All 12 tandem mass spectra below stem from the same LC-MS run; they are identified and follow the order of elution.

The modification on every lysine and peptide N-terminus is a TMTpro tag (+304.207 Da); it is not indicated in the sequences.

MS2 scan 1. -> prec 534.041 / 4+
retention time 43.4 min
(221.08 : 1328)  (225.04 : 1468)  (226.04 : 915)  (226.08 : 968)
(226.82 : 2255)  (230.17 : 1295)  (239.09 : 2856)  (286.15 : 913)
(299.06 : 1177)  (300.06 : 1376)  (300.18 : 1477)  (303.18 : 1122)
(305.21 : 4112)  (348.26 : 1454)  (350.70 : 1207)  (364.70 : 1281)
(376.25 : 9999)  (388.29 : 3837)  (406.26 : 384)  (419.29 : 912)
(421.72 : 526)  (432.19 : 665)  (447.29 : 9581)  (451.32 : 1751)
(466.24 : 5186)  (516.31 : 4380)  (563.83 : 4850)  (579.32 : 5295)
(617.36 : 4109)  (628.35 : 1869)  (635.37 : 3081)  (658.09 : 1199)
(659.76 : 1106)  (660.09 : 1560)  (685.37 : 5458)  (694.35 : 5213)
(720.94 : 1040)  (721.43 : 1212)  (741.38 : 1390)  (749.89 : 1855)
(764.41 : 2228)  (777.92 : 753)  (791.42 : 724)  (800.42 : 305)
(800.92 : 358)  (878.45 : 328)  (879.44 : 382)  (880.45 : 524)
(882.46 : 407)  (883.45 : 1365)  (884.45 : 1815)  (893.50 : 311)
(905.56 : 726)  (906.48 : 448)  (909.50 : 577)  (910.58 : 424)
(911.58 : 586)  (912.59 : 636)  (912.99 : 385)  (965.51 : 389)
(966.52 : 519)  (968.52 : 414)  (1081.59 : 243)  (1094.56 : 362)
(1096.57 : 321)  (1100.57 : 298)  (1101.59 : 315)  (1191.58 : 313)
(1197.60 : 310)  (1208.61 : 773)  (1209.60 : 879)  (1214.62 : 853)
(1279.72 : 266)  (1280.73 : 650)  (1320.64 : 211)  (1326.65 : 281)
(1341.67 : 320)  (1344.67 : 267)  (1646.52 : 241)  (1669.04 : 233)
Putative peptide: AASTENEKDLYQR (high, 99%)
Labelled peaks: y2 at 303.18, y3 at 466.24, y4 at 579.32, y5 at 694.35, y6++ at 563.83, y7++ at 628.35, y8++ at 685.37, y9++ at 749.89, y10++ at 800.42, y12++ at 879.44, b1 at 376.25, b2 at 447.29, b4 at 635.37, b5 at 764.41, b6 at 878.45, b9++ at 777.92, y2-NH3 at 286.15, y9-NH3++ at 741.38, b3-H2O at 516.31, b4-H2O at 617.36, a1 at 348.26, a2 at 419.29, int NEKD at 791.42, intact tag at 305.21, y10++ M+1 at 800.92

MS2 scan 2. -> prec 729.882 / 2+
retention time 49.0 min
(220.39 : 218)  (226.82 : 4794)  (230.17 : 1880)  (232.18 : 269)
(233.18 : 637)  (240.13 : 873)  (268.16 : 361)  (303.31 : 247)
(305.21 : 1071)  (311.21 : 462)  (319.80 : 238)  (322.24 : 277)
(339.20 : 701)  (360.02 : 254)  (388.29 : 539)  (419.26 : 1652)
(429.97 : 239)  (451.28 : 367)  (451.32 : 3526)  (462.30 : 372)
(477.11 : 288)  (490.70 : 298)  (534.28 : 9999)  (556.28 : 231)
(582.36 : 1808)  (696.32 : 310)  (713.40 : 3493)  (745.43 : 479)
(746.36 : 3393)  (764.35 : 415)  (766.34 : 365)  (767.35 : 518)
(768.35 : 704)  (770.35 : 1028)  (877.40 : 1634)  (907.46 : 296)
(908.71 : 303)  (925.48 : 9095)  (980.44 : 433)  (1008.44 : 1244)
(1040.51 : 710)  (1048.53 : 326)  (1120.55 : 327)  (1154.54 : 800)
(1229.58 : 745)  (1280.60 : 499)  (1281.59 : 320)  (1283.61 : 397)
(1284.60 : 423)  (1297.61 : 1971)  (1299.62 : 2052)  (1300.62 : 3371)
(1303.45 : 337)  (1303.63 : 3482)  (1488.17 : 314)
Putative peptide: NDPDMMK (high, 99%)
Labelled peaks: y1 at 451.32, y2 at 582.36, y3 at 713.40, y5 at 925.48, y6 at 1040.51, b1 at 419.26, b2 at 534.28, b4 at 746.36, b5 at 877.40, b6 at 1008.44, a6 at 980.44, intact tag at 305.21

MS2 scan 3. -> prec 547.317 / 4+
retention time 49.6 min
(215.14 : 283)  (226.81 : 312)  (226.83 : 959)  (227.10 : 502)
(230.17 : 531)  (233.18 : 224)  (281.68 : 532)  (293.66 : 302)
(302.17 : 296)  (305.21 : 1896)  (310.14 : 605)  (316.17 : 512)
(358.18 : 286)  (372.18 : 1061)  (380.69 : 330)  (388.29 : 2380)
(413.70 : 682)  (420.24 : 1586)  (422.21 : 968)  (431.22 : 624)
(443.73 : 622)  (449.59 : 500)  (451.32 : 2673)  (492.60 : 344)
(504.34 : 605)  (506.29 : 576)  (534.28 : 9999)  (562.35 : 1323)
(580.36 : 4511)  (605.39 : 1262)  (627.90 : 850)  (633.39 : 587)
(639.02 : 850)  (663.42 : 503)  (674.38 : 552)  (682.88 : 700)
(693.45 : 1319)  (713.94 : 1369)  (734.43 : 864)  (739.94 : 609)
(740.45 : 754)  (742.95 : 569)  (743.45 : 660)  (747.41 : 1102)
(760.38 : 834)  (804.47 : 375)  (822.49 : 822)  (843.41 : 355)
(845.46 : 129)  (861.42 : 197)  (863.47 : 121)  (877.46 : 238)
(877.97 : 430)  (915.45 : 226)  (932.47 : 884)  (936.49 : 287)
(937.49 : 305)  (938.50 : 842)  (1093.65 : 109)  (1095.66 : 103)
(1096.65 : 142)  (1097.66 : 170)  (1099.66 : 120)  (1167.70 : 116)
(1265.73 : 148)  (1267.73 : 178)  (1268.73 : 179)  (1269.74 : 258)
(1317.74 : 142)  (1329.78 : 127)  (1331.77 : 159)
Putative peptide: DNPETAKEIEK (high, 99%)
Labelled peaks: y1 at 451.32, y2 at 580.36, y3 at 693.45, y4 at 822.49, y5++ at 627.90, y6++ at 663.42, y7++ at 713.94, b1 at 420.24, b2 at 534.28, b4 at 760.38, b5 at 861.42, b7++ at 682.88, b8++ at 747.41, y2-H2O at 562.35, y2-H2O++ at 281.68, b5-H2O at 843.41, a2 at 506.29, int PE at 227.10, int EIE at 372.18, int AK at 504.34, int TAK at 605.39, int AKE at 633.39, int ETAK at 734.43, intact tag at 305.21

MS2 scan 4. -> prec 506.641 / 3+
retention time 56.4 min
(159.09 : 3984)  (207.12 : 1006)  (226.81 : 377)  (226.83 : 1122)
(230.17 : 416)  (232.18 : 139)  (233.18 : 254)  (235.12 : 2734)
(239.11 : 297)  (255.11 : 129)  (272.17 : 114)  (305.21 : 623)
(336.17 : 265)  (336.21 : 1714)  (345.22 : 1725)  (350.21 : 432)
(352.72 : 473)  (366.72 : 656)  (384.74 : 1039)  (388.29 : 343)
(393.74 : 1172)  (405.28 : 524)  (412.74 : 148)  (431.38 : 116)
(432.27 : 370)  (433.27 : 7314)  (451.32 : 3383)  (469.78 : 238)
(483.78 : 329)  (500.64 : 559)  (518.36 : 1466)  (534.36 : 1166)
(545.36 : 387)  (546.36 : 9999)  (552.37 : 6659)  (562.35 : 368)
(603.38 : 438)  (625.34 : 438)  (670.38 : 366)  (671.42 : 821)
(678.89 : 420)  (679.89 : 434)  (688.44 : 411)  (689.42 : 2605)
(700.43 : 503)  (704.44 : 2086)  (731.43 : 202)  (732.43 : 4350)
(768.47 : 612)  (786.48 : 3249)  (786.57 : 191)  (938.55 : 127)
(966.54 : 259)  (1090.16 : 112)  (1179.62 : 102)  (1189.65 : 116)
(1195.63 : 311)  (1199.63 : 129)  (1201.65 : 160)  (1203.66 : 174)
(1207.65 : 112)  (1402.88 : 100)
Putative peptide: QLWPHTK (high, 99%)
Labelled peaks: y1 at 451.32, y2 at 552.37, y3 at 689.42, y3++ at 345.22, y4 at 786.48, y4++ at 393.74, b1 at 433.27, b2 at 546.36, b3 at 732.43, b5 at 966.54, b5++ at 483.78, y2-H2O at 534.36, y3-H2O at 671.42, y3-H2O++ at 336.21, y4-H2O at 768.47, y4-H2O++ at 384.74, a1 at 405.28, a2 at 518.36, a3 at 704.44, a5 at 938.55, p-H2O+++ at 500.64, int PH-CO at 207.12, int PH at 235.12, int HT at 239.11, int PHT at 336.17, imm W at 159.09, intact tag at 305.21

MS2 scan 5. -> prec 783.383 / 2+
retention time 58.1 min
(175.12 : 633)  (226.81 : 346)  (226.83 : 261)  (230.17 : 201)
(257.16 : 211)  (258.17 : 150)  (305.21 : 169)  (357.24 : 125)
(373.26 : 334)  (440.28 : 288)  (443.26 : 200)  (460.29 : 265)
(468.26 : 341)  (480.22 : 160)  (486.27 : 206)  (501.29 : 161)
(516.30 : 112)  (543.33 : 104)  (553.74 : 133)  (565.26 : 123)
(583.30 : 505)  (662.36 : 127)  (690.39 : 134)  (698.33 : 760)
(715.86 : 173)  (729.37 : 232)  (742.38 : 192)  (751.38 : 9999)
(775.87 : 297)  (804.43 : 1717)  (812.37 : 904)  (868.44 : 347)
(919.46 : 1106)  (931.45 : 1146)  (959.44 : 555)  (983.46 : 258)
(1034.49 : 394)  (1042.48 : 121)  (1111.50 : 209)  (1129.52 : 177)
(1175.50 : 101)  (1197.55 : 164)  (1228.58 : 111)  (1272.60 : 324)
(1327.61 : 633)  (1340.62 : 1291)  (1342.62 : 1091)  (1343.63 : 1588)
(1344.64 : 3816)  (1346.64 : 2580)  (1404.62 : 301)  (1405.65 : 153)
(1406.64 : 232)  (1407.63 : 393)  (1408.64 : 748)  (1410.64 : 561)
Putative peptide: YDDNFM[+15.9949]SVVR (fairly high, 90%)
Labelled peaks: y1 at 175.12, y3 at 373.26, y4 at 460.29, y7 at 868.44, y8 at 983.46, b2 at 583.30, b3 at 698.33, b4 at 812.37, b5 at 959.44, y2-NH3 at 257.16, y4-NH3 at 443.26, y5-CH4SO at 543.33, y6-CH4SO at 690.39, y7-CH4SO at 804.43, y8-CH4SO at 919.46, y9-CH4SO at 1034.49, b6-CH4SO at 1042.48, b7-CH4SO at 1129.52, b7-H2O at 1175.50, b8-CH4SO at 1228.58, a1 at 440.28, a5 at 931.45, p-CH4SO++ at 751.38, intact tag at 305.21

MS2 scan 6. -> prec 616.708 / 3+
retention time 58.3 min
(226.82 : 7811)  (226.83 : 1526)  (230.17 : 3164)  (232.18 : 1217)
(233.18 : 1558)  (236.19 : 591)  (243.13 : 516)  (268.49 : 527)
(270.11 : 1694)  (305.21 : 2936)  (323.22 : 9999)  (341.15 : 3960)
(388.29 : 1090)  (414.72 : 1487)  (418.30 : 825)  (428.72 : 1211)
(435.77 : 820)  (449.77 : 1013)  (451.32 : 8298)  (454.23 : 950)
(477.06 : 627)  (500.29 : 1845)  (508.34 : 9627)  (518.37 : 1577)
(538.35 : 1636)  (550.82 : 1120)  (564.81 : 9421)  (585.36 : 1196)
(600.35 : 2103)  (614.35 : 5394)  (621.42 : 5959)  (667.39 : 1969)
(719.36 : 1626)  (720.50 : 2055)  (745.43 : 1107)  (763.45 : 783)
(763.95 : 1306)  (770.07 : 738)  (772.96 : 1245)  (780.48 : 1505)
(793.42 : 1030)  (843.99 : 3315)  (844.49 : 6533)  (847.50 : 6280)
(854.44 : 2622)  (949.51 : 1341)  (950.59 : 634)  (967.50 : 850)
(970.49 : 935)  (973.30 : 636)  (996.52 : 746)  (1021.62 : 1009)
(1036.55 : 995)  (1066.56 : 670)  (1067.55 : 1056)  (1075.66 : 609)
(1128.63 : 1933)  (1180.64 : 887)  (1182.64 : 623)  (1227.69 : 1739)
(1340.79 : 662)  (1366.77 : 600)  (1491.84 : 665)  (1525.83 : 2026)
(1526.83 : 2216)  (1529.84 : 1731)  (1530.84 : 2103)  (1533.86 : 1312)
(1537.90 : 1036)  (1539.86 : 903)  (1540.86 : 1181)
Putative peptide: DNPSPLTVVLGK (fairly high, 90%)
Labelled peaks: y1 at 451.32, y2 at 508.34, y3 at 621.42, y4 at 720.50, b8 at 1128.63, b9 at 1227.69, b10 at 1340.79, intact tag at 305.21

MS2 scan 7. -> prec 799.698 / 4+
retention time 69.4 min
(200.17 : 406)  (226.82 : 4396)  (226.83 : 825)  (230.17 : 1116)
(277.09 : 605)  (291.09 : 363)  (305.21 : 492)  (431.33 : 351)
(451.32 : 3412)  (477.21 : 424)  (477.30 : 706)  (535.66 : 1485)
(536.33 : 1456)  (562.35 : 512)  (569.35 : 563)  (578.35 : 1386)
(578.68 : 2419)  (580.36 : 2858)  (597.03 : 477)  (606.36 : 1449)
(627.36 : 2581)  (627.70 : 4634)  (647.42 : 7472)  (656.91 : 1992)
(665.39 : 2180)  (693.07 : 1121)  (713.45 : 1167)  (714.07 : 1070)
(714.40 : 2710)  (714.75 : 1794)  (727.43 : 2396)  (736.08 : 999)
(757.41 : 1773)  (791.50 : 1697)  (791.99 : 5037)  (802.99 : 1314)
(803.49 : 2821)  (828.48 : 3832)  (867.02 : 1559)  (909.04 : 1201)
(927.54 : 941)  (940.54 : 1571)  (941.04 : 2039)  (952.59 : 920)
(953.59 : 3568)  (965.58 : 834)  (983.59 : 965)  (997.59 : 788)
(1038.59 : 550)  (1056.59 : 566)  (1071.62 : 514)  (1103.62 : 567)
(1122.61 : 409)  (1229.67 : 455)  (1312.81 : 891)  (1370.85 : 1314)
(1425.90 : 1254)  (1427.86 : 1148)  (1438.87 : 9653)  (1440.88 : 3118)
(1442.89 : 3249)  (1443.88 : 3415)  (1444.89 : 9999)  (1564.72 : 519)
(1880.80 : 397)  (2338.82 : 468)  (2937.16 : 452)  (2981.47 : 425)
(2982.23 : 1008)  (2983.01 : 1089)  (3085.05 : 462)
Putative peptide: FKRPVVPGDQM[+15.9949]IM[+15.9949]EVTFEK (high, 99%)
Labelled peaks: y1 at 451.32, y2 at 580.36, y3 at 727.43, y4 at 828.48, y5 at 927.54, y6 at 1056.59, b9++ at 802.99, b9+++ at 535.66, b10++ at 867.02, b10+++ at 578.35, b11++ at 940.54, b11+++ at 627.36, b13+++ at 714.07, y2-H2O at 562.35, intact tag at 305.21, b10+++ M+1 at 578.68, b11+++ M+1 at 627.70, b11++ M+1 at 941.04
Further peaks fit a co-eluting peptide: KTDFLVLR [z=2] - y5 at 647.42, b3 at 953.59, b6 at 1312.81, b7 at 1425.90

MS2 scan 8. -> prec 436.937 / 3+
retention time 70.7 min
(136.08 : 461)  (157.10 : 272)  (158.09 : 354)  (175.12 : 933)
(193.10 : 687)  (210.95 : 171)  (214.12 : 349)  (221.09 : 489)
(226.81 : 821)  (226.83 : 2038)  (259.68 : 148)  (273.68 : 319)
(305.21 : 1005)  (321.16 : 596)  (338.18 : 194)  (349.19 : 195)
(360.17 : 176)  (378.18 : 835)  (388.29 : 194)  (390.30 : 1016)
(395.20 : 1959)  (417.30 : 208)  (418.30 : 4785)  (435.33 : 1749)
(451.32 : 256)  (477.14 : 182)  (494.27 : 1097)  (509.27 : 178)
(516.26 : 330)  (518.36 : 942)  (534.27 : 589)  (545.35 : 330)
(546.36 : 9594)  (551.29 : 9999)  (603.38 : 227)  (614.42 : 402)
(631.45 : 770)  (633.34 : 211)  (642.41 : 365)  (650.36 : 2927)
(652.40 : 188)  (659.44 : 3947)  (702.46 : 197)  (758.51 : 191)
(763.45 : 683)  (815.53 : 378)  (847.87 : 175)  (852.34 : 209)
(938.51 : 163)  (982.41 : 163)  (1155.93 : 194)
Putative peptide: LQLVGVGYR (high, 99%)
Labelled peaks: y1 at 175.12, y2 at 338.18, y3 at 395.20, y4 at 494.27, y5 at 551.29, y6 at 650.36, y7 at 763.45, b1 at 418.30, b2 at 546.36, b3 at 659.44, b4 at 758.51, b5 at 815.53, y1-NH3 at 158.09, y2-NH3 at 321.16, y3-NH3 at 378.18, y5-NH3 at 534.27, y6-NH3 at 633.34, b3-NH3 at 642.41, a1 at 390.30, a2 at 518.36, a3 at 631.45, int VG at 157.10, int GY-CO at 193.10, int GVG at 214.12, int GY at 221.09, imm Y at 136.08, intact tag at 305.21

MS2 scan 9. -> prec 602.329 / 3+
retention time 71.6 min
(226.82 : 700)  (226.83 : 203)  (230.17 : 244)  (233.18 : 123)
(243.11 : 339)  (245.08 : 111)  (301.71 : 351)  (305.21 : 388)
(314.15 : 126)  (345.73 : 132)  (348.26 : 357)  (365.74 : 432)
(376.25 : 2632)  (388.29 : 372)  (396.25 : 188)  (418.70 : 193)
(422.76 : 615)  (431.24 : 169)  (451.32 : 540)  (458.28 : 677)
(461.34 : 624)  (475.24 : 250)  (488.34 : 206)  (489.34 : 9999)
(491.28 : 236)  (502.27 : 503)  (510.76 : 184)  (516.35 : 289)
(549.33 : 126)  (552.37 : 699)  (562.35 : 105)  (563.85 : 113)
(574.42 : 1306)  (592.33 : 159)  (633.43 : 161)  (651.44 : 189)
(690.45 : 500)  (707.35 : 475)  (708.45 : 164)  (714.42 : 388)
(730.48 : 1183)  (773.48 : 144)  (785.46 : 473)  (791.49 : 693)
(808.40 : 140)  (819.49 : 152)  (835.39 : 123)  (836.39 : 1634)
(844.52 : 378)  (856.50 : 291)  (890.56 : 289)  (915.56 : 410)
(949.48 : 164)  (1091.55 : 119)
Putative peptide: GETDELAALVAQQR (fairly high, 90%)
Labelled peaks: y3 at 431.24, y4 at 502.27, y6 at 714.42, y7 at 785.46, y8 at 856.50, b2 at 491.28, b3 at 592.33, b4 at 707.35, b5 at 836.39, b6 at 949.48, b8 at 1091.55, a5 at 808.40, intact tag at 305.21

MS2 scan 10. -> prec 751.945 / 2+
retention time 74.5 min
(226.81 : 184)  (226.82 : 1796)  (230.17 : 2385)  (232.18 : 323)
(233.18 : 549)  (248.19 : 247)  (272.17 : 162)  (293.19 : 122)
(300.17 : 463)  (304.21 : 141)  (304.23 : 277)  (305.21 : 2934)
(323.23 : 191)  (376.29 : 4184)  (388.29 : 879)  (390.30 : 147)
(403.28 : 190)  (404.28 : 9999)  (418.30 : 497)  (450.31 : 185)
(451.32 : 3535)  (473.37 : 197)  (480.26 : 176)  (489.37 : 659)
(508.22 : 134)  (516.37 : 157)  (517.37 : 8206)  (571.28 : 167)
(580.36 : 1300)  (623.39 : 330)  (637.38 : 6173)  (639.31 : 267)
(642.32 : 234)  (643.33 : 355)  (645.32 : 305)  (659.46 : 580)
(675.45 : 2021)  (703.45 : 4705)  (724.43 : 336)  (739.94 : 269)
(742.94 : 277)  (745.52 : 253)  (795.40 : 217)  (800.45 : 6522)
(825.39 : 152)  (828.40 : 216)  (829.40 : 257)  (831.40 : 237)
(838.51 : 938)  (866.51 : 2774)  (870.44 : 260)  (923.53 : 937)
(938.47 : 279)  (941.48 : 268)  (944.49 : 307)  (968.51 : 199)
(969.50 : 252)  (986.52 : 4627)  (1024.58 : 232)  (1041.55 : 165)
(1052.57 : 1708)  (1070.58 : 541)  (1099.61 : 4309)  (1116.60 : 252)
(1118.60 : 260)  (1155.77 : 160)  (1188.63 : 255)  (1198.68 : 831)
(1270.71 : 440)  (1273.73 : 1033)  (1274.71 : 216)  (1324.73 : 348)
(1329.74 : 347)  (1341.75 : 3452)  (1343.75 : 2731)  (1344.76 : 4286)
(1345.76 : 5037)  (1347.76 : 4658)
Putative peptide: VLWYGEK (high, 99%)
Labelled peaks: y1 at 451.32, y2 at 580.36, y3 at 637.38, y4 at 800.45, y5 at 986.52, y6 at 1099.61, b1 at 404.28, b2 at 517.37, b3 at 703.45, b4 at 866.51, b5 at 923.53, b6 at 1052.57, y5-H2O at 968.51, y5-NH3 at 969.50, a1 at 376.29, a2 at 489.37, a3 at 675.45, a4 at 838.51, a6 at 1024.58, p-H2O++ at 742.94, int LW-CO at 272.17, int LW at 300.17, intact tag at 305.21

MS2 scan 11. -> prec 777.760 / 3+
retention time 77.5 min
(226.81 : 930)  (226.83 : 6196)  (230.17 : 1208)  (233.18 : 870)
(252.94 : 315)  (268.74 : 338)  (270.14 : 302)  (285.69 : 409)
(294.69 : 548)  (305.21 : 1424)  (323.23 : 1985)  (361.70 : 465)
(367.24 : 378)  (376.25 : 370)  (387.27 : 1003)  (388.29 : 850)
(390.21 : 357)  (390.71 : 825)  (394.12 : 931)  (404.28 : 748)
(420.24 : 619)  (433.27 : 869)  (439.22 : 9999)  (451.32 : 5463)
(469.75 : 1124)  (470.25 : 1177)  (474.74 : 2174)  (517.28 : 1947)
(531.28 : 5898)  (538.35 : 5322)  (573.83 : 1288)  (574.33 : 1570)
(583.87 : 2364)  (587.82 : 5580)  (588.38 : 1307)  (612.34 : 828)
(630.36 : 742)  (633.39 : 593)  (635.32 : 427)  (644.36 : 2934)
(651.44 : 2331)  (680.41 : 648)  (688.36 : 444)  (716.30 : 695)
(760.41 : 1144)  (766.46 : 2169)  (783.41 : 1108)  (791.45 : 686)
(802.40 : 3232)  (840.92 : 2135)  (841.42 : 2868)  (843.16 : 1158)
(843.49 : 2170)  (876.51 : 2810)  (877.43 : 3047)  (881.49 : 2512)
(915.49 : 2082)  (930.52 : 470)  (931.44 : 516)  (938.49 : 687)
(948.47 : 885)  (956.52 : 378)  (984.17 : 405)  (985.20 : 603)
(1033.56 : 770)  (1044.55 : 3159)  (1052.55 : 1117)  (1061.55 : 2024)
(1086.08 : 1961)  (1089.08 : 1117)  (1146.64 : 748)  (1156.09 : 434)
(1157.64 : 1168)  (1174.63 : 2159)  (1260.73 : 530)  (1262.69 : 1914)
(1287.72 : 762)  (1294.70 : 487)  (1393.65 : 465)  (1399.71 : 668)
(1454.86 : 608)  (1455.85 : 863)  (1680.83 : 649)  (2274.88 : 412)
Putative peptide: DRGEDALIIYDDLSK (high, 99%)
Labelled peaks: y1 at 451.32, y2 at 538.35, y3 at 651.44, y4 at 766.46, y5 at 881.49, y6 at 1044.55, y7 at 1157.64, y14++ at 956.52, b1 at 420.24, b5 at 877.43, b5++ at 439.22, b6 at 948.47, b6++ at 474.74, b7 at 1061.55, b7++ at 531.28, b8 at 1174.63, b8++ at 587.82, b9 at 1287.72, b9++ at 644.36, b11++ at 783.41, b12 at 1680.83, b12++ at 840.92, b6-NH3 at 931.44, a7 at 1033.56, a8 at 1146.64, int YDD at 394.12, intact tag at 305.21, b12++ M+1 at 841.42

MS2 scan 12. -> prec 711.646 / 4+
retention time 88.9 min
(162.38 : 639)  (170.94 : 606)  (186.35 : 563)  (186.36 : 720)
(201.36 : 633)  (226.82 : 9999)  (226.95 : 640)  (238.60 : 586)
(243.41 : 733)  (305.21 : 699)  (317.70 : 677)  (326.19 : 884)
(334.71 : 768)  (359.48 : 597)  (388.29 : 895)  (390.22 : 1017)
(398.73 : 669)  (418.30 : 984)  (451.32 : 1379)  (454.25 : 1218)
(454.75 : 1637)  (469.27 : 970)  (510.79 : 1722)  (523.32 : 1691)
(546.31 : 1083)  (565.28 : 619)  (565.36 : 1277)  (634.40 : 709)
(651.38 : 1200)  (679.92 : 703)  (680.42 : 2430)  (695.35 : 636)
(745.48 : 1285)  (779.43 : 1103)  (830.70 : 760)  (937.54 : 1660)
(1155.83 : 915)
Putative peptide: AFQQQLAEVAIAGFQPQFNK (fairly high, 90%)
Labelled peaks: y1 at 451.32, y2 at 565.36, y5 at 937.54, y5++ at 469.27, b2 at 523.32, b3 at 651.38, b4 at 779.43, intact tag at 305.21

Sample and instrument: Proteolysis was carried out with trypsin. Tandem mass spectra were obtained on Orbitrap Fusion Lumos.